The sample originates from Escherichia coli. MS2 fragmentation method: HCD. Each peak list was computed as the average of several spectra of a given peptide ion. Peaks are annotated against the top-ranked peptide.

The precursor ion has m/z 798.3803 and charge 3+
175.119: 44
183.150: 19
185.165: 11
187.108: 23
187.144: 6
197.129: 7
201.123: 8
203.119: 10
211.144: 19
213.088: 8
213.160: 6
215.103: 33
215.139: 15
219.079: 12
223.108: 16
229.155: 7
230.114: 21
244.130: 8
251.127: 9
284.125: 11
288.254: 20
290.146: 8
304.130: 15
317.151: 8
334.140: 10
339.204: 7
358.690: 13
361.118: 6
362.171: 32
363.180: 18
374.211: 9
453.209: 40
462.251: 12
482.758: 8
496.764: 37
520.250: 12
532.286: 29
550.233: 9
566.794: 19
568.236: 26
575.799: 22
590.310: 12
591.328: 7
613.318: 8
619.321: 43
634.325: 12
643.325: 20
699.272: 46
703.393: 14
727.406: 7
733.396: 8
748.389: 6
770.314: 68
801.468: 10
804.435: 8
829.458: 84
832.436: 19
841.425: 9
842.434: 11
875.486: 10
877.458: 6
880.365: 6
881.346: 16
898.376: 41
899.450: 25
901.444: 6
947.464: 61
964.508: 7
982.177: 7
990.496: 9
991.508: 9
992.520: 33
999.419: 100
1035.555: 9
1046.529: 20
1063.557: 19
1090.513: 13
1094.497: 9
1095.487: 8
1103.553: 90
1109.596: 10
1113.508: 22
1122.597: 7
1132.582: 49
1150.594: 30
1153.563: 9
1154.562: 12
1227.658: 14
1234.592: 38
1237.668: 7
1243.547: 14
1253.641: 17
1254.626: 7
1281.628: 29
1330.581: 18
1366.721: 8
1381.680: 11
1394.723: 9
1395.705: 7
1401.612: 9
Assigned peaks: 175.119 is y1, 183.150 is internal-PL-CO, 187.144 is internal-LT-CO, 197.129 is internal-VP, 211.144 is internal-PL, 215.139 is internal-LT, 219.079 is internal-SM, 230.114 is internal-TQ, 290.146 is y2, 358.690 is b6^2, 374.211 is internal-PLY, 453.209 is y3, 496.764 is b8^2, 520.250 is b4, 532.286 is b9^2, 550.233 is y4-H2O, 566.794 is b10-H2O^2, 568.236 is y4, 575.799 is b10^2, 591.328 is a5, 619.321 is b5, 699.272 is y5, 748.389 is b13^2, 770.314 is y6, 801.468 is a7, 829.458 is b7, 880.365 is y7-H2O, 881.346 is y7-NH3, 898.376 is y7, 992.520 is b8, 999.419 is y8, 1035.555 is a9, 1046.529 is b9-NH3, 1063.557 is b9, 1094.497 is y9-H2O, 1095.487 is y9-NH3, 1122.597 is a10, 1132.582 is b10-H2O, 1150.594 is b10, 1243.547 is y10, 1253.641 is a11, 1254.626 is a11 isotope, 1281.628 is b11, 1330.581 is y11, 1366.721 is a12, 1394.723 is b12, 1395.705 is b12 isotope, 1401.612 is y12
Assignment: YRAEVPLYASMLTQAMDYDR, probability 99%
Theoretical neutral mass: 2392.1192 Da
Cleavages seen: 16 of 19
Source protein: Antigen 43 (flu, P39180)
Position in protein: 706-725
Stretches of unproven order: Y1-E4